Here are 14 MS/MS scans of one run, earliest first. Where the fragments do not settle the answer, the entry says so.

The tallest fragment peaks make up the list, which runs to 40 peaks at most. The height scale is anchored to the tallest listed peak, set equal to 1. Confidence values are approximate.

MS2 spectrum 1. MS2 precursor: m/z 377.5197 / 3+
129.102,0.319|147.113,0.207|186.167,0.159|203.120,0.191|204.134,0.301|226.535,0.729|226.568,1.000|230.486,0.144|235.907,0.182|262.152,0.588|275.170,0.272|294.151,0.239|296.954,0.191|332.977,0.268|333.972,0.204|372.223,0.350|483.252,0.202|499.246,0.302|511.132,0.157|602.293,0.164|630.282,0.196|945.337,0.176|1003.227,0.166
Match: GRPMGMEPAGK
Match confidence: almost certain, 99%
Modified residues: none; Mass error: +0.0 ppm; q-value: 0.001; Protein match: Elongation factor G (SAMN02745226_00200, A0A1M7RV98); Precursor neutral mass: 1129.537 Da; Stretches of unproven order: G1-G5
Fragment ions: 129.102 = y1-H2O; 147.113 = y1; 204.134 = y2; 275.170 = y3; 294.151 = b3-NH3; 372.223 = y4; 483.252 = y5-H2O; 499.246 = b5; 602.293 = a6; 630.282 = b6

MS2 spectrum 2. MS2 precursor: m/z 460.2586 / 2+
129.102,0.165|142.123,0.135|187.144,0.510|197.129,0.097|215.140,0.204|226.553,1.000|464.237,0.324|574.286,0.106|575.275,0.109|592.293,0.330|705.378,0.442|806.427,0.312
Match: LTIQTSEK
Match confidence: almost certain, 99%
Modified residues: none; Mass error: +0.5 ppm; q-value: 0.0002; Protein match: Endo-beta-N-acetylglucosaminidase D (SAMN02745226_01500, A0A1M7T3B2); Precursor neutral mass: 918.503 Da; Stretches of unproven order: T5-K8
Fragment ions: 129.102 = y1-H2O; 187.144 = a2; 197.129 = b2-H2O; 215.140 = b2; 464.237 = y4; 574.286 = y5-H2O; 575.275 = y5-NH3; 592.293 = y5; 705.378 = y6; 806.427 = y7

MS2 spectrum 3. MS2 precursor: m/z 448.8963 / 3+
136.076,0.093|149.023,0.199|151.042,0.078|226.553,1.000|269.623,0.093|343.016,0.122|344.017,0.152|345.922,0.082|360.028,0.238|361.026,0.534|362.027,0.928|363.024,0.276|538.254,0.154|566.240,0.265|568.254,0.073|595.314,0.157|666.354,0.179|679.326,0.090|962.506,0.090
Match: MRDYLAEYRK
Match confidence: highly likely, 90%
Modified residues: none; Mass error: +1.1 ppm; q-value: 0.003; Protein match: Phosphoglucomutase (SAMN02745226_01092, A0A1M7SMK2); Precursor neutral mass: 1343.667 Da; Stretches of unproven order: M1-Y4, E7-K10
Fragment ions: 136.076 = imm. Y; 566.240 = b4; 595.314 = y4; 666.354 = y5; 679.326 = b5

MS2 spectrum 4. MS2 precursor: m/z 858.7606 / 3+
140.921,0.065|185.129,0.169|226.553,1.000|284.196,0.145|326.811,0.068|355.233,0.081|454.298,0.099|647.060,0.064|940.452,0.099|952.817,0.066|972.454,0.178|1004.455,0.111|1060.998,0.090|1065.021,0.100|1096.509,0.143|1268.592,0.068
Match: LAVVAIGGNAVNRPGEEATAENM(+15.99)M(+15.99)K
Match confidence: about even, 55%
Precursor neutral mass: 2573.260 Da
Fragment ions: 185.129 = b2; 284.196 = b3; 454.298 = b5; 972.454 = y19-CH4SO^2+; 1004.455 = y19^2+; 1060.998 = y20^2+; 1096.509 = y21^2+

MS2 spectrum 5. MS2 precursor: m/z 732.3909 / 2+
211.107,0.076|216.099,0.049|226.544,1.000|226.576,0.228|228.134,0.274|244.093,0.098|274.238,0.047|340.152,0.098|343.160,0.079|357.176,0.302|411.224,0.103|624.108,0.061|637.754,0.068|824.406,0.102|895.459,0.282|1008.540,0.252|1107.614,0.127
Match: LNEVIASENFTVK
Match confidence: highly likely, 90%
Modified residues: none; Mass error: +0.3 ppm; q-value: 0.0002; Protein match: PmbA protein (SAMN02745226_00398, A0A1M7S0E7); Precursor neutral mass: 1462.767 Da; Stretches of unproven order: L1-N2, S7-K13
Fragment ions: 211.107 = b2-NH3; 216.099 = int NE-CO; 228.134 = b2; 244.093 = int NE; 340.152 = b3-NH3; 343.160 = int NEV; 357.176 = b3; 824.406 = y7; 895.459 = y8; 1008.540 = y9; 1107.614 = y10

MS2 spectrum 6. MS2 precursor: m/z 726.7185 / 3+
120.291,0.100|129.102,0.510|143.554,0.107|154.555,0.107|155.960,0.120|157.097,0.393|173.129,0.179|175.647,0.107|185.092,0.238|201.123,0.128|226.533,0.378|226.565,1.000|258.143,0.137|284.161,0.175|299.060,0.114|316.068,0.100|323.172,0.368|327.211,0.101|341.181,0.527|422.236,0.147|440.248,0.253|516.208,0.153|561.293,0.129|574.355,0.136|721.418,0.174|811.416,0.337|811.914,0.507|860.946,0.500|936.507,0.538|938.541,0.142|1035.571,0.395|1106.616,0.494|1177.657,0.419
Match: GVTTVVGGGDSAAAVSQFGLEKK
Match confidence: highly likely, 90%
Modified residues: none; Mass error: +0.4 ppm; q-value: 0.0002; Protein match: Phosphoglycerate kinase (pgk, A0A1M7T5Y9); Precursor neutral mass: 2177.134 Da; Stretches of unproven order: G1-V2, T4-V5, G7-A12, S16-Q17, G19-K23
Fragment ions: 129.102 = a2; 157.097 = b2; 173.129 = int VT-CO; 201.123 = int VT; 258.143 = b3; 341.181 = b4-H2O; 440.248 = b5-H2O; 574.355 = y5; 721.418 = y6; 811.416 = y17^2+; 811.914 = y17^2+ 13C; 860.946 = y18^2+; 936.507 = y8; 1035.571 = y9; 1106.616 = y10; 1177.657 = y11

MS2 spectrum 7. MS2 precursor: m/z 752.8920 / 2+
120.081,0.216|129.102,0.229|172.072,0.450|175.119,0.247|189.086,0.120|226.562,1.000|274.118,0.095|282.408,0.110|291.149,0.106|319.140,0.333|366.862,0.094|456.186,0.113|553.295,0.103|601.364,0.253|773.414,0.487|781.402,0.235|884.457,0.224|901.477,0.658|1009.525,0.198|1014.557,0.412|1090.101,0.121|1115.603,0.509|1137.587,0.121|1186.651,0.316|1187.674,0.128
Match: GNFATIQGDIVVDR
Match confidence: almost certain, 99%
Modified residues: none; Mass error: +0.9 ppm; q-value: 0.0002; Protein match: Probable 2,3-bisphosphoglycerate-independent phosphoglycerate mutase (apgM, A0A1M7T5P0); Precursor neutral mass: 1503.769 Da; Stretches of unproven order: G1-N2, G8-D9, I10-D13
Fragment ions: 120.081 = imm. F; 172.072 = b2; 175.119 = y1; 291.149 = a3; 319.140 = b3; 601.364 = y5; 773.414 = y7; 884.457 = y8-NH3; 901.477 = y8; 1014.557 = y9; 1115.603 = y10; 1186.651 = y11

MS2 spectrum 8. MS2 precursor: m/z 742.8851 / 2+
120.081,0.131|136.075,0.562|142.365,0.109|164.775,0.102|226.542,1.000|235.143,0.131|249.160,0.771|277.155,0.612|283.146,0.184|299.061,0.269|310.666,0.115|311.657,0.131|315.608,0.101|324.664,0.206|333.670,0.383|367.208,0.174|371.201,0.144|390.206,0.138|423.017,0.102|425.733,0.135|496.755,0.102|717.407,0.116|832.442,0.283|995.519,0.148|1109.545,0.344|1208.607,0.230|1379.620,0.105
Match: IYVNYDLNTIEK
Match confidence: highly likely, 90%
Modified residues: none; Mass error: -0.1 ppm; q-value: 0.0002; Protein match: Glycogen synthase (glgA, A0A1M7T4Q8); Precursor neutral mass: 1483.756 Da; Stretches of unproven order: I1-Y2, L7-K12
Fragment ions: 136.075 = imm. Y; 249.160 = a2; 277.155 = b2; 717.407 = y6; 832.442 = y7; 995.519 = y8; 1109.545 = y9; 1208.607 = y10

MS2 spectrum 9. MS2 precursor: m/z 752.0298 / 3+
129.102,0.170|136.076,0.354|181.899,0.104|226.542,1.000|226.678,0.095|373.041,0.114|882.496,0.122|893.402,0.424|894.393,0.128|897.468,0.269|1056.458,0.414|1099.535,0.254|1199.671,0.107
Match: KSPEILNDMAVYGDQMSEVK
Match confidence: about even, 60%
Precursor neutral mass: 2253.068 Da
Fragment ions: 129.102 = y1-H2O; 136.076 = imm. Y; 893.402 = y8; 897.468 = b8; 1056.458 = y9; 1099.535 = b10

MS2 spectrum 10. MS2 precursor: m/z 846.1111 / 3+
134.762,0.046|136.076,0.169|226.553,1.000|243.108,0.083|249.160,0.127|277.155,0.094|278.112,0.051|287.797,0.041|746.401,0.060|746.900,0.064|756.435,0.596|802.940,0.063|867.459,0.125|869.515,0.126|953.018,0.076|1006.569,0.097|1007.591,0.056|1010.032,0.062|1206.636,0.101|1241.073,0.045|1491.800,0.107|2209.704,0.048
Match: IYNQNGIEIGEVEAHIPASNVLR
Match confidence: highly likely, 90%
Modified residues: none; Mass error: +1.3 ppm; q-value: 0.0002; Protein match: Phosphoglucomutase (SAMN02745226_01092, A0A1M7SMK2); Precursor neutral mass: 2535.311 Da; Stretches of unproven order: I1-Y2, N3-I7, G10-V12, E13-A14, P17-R23
Fragment ions: 136.076 = imm. Y; 243.108 = int NQ; 249.160 = a2; 277.155 = b2; 278.112 = int YN; 746.401 = y14^2+; 746.900 = y14^2+ 13C; 756.435 = y7; 802.940 = y15^2+; 867.459 = y16^2+; 869.515 = y8; 1006.569 = y9; 1206.636 = y11; 1491.800 = y14

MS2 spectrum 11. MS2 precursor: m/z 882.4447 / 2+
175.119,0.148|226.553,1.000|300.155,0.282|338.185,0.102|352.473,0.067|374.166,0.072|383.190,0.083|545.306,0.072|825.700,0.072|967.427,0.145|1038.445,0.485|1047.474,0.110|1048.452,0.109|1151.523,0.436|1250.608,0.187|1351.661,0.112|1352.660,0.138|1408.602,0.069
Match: IGELTVIANDTAFEDR
Match confidence: highly likely, 90%
Modified residues: none; Mass error: +0.6 ppm; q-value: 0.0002; Protein match: Acetate CoA/acetoacetate CoA-transferase alpha subunit (SAMN02745226_01373, A0A1M7SZ67); Precursor neutral mass: 1762.875 Da; Stretches of unproven order: I1-E3, N9-D15
Fragment ions: 175.119 = y1; 300.155 = b3; 967.427 = y8; 1038.445 = y9; 1151.523 = y10; 1250.608 = y11; 1351.661 = y12; 1352.660 = y12 13C

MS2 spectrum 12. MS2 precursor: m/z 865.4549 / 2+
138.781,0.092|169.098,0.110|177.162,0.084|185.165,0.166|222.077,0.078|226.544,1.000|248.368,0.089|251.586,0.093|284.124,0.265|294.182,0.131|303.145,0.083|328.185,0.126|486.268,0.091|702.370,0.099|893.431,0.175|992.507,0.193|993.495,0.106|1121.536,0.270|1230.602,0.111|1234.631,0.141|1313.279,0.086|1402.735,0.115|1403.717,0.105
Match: VIDPAIEVDGDNVVFK
Match confidence: highly likely, 90%
Modified residues: none; Mass error: +1.1 ppm; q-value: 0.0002; Protein match: Peptide/nickel transport system substrate-binding protein (SAMN02745226_00292, A0A1M7RX60); Precursor neutral mass: 1728.895 Da; Stretches of unproven order: V1-D3, P4-A5, D9-V14, F15-K16
Fragment ions: 185.165 = a2; 284.124 = int DPA; 294.182 = y2; 328.185 = b3; 893.431 = y8; 992.507 = y9; 1121.536 = y10; 1234.631 = y11; 1402.735 = y13

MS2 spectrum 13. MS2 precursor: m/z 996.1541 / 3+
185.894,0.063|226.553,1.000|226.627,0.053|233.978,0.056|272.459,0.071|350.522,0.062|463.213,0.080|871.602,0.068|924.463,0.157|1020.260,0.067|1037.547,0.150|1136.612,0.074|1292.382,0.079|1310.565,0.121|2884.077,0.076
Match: SVGIHEIGMIVSPENINDFQETLGDGSK
Match confidence: about even, 60%
Precursor neutral mass: 2985.440 Da
Fragment ions: 463.213 = y5; 924.463 = b9; 1037.547 = b10; 1136.612 = b11; 1310.565 = y12

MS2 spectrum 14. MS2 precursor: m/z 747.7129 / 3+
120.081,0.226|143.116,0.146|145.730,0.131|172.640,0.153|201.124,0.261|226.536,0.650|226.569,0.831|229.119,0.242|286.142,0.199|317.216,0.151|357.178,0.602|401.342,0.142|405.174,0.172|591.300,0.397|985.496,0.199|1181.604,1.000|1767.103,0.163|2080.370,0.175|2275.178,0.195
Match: AGIDISVFEQPVGMHDIDGLK
Match confidence: about even, 60%
Precursor neutral mass: 2240.117 Da
Fragment ions: 120.081 = imm. F; 201.124 = int IS; 229.119 = int ID; 286.142 = int GID; 317.216 = y3; 357.178 = b4; 591.300 = y11^2+; 985.496 = y9; 1181.604 = y11

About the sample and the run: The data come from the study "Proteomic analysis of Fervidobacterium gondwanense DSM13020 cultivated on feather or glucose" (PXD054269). The sample was obtained from Fervidobacterium gondwanense DSM 13020. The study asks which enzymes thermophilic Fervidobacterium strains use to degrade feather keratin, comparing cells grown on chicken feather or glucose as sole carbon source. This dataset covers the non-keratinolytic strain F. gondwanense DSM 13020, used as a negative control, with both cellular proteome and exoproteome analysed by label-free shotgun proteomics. Enzyme used for proteolysis: trypsin. Data were collected on Orbitrap Exploris 480.